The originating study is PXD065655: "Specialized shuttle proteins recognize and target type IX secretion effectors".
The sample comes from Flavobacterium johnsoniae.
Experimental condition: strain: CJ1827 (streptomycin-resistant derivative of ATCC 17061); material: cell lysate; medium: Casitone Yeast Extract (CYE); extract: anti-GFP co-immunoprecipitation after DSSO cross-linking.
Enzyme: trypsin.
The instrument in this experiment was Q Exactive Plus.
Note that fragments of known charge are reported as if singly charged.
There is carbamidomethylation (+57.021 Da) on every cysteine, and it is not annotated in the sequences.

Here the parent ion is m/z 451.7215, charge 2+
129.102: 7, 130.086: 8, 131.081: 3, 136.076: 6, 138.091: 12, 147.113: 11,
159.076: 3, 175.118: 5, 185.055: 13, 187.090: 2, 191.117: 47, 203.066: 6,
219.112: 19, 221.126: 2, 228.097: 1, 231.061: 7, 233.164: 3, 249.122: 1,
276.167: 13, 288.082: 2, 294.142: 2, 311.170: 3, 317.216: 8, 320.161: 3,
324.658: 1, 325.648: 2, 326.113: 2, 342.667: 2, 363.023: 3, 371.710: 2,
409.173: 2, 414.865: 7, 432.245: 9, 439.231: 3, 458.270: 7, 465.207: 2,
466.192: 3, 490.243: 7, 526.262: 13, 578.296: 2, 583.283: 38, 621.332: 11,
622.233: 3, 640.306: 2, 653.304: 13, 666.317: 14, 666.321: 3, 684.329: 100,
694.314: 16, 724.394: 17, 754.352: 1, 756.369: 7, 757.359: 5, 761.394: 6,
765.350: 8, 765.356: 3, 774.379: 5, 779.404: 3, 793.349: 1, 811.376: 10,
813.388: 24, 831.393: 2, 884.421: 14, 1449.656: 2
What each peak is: 175.118 = y1 +R | 439.231 = y3 +TY | 526.262 = y4 +S | 583.283 = y5 +G | 684.329 = y6 +T | 342.667 = y6^2+ | 831.393 = y7 +F | 219.112 = b2 +AF | 320.161 = b3 +T | 666.321 = y6-H2O | 813.388 = y7-H2O | 191.117 = a2 | 131.081 = TG-CO internal | 159.076 = TG internal | 221.126 = FT-CO internal | 249.122 = FT internal | 409.173 = GSTY internal | 136.076 = imm Y
Proposed peptides: {"AFTGSTYR": "very strong, 98%"}
Calculated monoisotopic mass: 901.4294 Da | Error: -1.0 ppm | Intensity explained: 49% | Source protein: Outer membrane receptor for ferrienterochelin and colicins (SAMN05444388_102341, A0A1M5J1B1) | Protein's organism: Flavobacterium johnsoniae | Precursor neutral mass: 901.428 Da | Order taken from the database: T6-Y7